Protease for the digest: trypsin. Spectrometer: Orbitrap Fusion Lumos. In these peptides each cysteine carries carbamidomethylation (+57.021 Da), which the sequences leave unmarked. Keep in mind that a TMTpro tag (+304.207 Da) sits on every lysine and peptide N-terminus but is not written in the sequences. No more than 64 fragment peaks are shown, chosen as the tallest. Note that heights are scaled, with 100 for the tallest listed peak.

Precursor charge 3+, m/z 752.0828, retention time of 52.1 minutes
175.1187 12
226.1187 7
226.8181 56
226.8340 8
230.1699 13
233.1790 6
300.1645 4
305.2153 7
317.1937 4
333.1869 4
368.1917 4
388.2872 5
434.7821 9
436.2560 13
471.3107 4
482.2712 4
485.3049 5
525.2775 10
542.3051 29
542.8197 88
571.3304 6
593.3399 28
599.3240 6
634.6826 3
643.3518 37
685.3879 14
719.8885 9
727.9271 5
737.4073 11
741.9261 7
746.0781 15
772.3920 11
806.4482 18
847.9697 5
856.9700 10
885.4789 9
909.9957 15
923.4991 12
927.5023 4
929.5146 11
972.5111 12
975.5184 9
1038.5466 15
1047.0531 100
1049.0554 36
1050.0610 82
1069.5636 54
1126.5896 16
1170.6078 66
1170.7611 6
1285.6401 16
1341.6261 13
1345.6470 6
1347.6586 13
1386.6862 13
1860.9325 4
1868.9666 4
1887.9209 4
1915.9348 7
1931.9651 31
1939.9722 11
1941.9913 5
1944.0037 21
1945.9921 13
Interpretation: MKTDTPSLETPQAAR 99%
Mods: only the fixed ones | Chemical formula: C84[13C]14H166N22[15N]4O31S | Theoretical neutral mass: 2253.2284 Da | Precursor error: -0.8 ppm | Cleavages seen: 12 of 14 | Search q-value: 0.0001 | Measured neutral mass: 2253.227 Da
Peak annotations: y1 = 175.12, internal PQ = 226.12, y3-NH3 = 300.16, tag ion = 305.22, y3 = 317.19, internal PQAA = 368.19, b2++ = 434.78, b1 = 436.26, b3++ = 485.30, y5-NH3 = 525.28, y5 = 542.31, b4++ = 542.82, b5++ = 593.34, y6 = 643.35, b7++ = 685.39, b8++ = 741.93, p-H2O+++ = 746.08, y7 = 772.39, b9++ = 806.45, b10-H2O++ = 847.97, b10++ = 856.97, y8 = 885.48, y14++ = 910.00, y9 = 972.51, y10 = 1069.56, y11 = 1170.61, y12 = 1285.64, y13 = 1386.69